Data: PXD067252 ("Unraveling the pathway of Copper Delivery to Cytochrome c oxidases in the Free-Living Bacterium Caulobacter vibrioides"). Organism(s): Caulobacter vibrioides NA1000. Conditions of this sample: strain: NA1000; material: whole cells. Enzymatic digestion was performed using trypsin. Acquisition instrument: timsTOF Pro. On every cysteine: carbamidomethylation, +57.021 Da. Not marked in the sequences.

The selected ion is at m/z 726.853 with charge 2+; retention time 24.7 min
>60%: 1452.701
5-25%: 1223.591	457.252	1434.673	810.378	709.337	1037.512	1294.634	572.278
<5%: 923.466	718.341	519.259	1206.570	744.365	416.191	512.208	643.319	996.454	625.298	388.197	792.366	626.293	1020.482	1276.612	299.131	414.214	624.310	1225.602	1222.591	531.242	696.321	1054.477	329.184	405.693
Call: SAAWNLTHDGPQR
Assignment confidence: very high
Alternative assignments: n/a
Mods: none | Molecular formula: C62H93N21O20 | Calculated monoisotopic mass: 1451.6906 Da | Intensity explained: 89% | Cleavages seen: 8 of 12 | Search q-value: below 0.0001 | Taxon: Caulobacter vibrioides | Stretches of unproven order: S1-A2, G10-R13
What each peak is: internal NLT (329.184), a4 (388.197), y7^2 (405.693), internal WNL (414.214), b4 (416.191), y4 (457.252), y9^2 (519.259), y5 (572.278), b6-17 (626.293), b6 (643.319), y6 (709.337), parent-17^2 (718.341), b7 (744.365), y7-18 (792.366), y7 (810.378), y8 (923.466), b9 (996.454), y9-17 (1020.482), y9 (1037.512), y10-17 (1206.570), y10 (1223.591), y11-18 (1276.612), y11 (1294.634), parent (1452.701)